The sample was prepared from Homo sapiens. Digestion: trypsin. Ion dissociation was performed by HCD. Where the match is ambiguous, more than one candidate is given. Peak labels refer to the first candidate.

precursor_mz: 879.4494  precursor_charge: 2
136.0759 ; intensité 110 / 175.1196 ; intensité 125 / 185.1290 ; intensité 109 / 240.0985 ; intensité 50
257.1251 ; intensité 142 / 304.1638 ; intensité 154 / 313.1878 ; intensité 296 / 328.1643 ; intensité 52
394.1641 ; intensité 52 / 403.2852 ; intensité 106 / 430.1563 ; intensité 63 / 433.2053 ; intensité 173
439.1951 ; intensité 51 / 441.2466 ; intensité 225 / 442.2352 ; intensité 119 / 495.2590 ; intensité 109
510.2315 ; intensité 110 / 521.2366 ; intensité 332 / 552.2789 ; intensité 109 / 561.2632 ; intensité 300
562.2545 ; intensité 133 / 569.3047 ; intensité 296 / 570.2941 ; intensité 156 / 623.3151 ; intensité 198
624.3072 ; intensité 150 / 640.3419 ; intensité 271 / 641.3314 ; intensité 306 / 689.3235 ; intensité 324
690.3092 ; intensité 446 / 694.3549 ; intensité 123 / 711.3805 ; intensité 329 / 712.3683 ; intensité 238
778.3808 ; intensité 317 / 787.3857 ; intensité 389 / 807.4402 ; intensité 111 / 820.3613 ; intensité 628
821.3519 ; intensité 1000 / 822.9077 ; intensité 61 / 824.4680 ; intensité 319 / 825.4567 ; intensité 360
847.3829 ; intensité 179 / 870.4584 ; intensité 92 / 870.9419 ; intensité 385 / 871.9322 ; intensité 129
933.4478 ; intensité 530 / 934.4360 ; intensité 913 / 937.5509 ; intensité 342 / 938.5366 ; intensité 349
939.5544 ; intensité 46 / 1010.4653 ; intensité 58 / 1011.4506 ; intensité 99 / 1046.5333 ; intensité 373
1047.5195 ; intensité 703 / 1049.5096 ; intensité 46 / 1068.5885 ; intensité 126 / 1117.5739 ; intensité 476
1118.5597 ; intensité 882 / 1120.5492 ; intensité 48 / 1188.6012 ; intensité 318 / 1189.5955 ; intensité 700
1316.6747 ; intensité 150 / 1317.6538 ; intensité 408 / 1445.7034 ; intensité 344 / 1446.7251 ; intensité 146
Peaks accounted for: [(821.35, "y6"), (934.44, "y7"), (1118.56, "y9"), (1047.52, "y8"), (1189.60, "y10"), (690.31, "y5"), (1317.65, "y11"), (787.39, "y13++"), (870.94, "prec-NH3++"), (1445.70, "y12"), (937.55, "b9"), (711.38, "b7"), (824.47, "b8"), (778.38, "y13-H2O++"), (561.26, "y4"), (569.30, "b5"), (313.19, "b3"), (640.34, "b6"), (441.25, "b4"), (623.32, "b6-NH3"), (433.21, "y3"), (304.16, "y2"), (257.13, "QQ internal"), (1068.59, "b10"), (175.12, "y1"), (694.35, "b7-NH3"), (807.44, "b8-NH3"), (552.28, "b5-NH3"), (185.13, "b2"), (822.91, "y14++"), (328.16, "AQQ internal")]
Top candidate: LAQQQAALLMQ[+0.9840]QEER - 70% or LAQQQAALLMQQ[+0.9840]EER - 30%
Too few site-determining ions to place the modification firmly.
Neutral mass: 1756.884 Da